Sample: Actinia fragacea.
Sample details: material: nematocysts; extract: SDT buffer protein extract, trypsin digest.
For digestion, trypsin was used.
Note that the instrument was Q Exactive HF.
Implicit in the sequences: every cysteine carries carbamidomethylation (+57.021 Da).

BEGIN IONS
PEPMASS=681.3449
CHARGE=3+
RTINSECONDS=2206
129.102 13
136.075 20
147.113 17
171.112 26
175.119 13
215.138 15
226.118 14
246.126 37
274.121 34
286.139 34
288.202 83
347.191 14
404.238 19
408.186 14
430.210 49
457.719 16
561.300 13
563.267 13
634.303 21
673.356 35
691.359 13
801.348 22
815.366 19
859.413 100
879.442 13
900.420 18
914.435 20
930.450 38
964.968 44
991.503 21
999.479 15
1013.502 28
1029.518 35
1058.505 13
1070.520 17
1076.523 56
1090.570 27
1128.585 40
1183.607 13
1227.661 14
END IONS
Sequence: IGDYGATHVVVAPQASEAEK (99%)
Calculated monoisotopic mass: 2041.0116 Da
Precursor mass error: +0.6 ppm
Bond coverage: 12 of 19
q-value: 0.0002
From protein: Uncharacterized protein LOC116307204 isoform X1 (LOC116307204, A0A6P8J5M8)
Protein positions: 1280-1299
Precursor neutral mass: 2041.013 Da
Peak labels: 129.102 (y1-H2O) | 136.075 (immonium Y) | 147.113 (y1) | 171.112 (b2) | 226.118 (internal PQ) | 286.139 (b3) | 347.191 (y3) | 408.186 (b8(2+)) | 430.210 (y8(2+)) | 457.719 (b9(2+)) | 563.267 (y5) | 634.303 (y6) | 815.366 (b8) | 859.413 (y8) | 914.435 (b9) | 930.450 (y9) | 964.968 (y19(2+)) | 1013.502 (b10) | 1029.518 (y10) | 1128.585 (y11) | 1183.607 (b12) | 1227.661 (y12)